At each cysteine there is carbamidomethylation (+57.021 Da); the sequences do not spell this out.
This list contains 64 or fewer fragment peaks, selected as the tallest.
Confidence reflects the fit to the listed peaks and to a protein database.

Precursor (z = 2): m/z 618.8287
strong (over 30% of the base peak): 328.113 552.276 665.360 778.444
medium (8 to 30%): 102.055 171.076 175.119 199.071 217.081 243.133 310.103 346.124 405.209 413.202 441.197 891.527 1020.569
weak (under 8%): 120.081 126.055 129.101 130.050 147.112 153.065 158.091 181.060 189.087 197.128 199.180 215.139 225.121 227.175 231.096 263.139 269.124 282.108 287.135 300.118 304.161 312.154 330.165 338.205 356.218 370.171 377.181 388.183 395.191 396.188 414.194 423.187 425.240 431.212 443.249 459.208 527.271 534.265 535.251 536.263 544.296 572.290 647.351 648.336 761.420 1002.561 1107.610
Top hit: ESELLLFTER
Estimated probability: 99%
Other candidates: -
Modified residues: none
Calculated monoisotopic mass: 1235.6398 Da
Mass error: +2.5 ppm
Intensity explained: 86%
Cleavages seen: 9 of 9
Protein: Coiled-coil domain-containing protein 186 (CCDC186, Q7Z3E2)
Protein positions: 585-594
Residues the ladder does not order: none
Peak labels: y5 (665.360) | y6 (778.444) | y4 (552.276) | b3-H2O (328.113) | b4-H2O (441.197) | y7 (891.527) | a1 (102.055) | b2-H2O (199.071) | y3 (405.209) | y1 (175.119) | b3 (346.124) | y8 (1020.569) | internal-EL (243.133) | b2 (217.081) | internal-SEL (330.165) | a2 (189.087) | internal-LL-CO (199.180) | internal-LL (227.175) | b4 (459.208) | internal-EL-CO (215.139) | y4-NH3 (535.251) | y3-NH3 (388.183) | y2 (304.161) | internal-SEL-H2O (312.154) | y5-NH3 (648.336) | a4 (431.212) | internal-ELL (356.218) | y4-H2O (534.265) | y9 (1107.610) | imm(F) (120.081) | y2-NH3 (287.135) | y5-H2O (647.351) | y6-NH3 (761.420) | internal-TE (231.096) | y1-NH3 (158.091) | b5 (572.290) | y8-H2O (1002.561) | internal-SELL (443.249) | internal-ELL-H2O (338.205) | internal-EL-H2O (225.121) | a5 (544.296)

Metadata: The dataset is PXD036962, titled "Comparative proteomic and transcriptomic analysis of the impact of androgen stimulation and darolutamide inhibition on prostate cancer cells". The biological source of the sample is Homo sapiens. Sample conditions: strain: VCaP; material: prostate cancer cell line. Proteins were digested with trypsin. The mass spectrometer used was Q Exactive Plus, with HCD as the fragmentation method.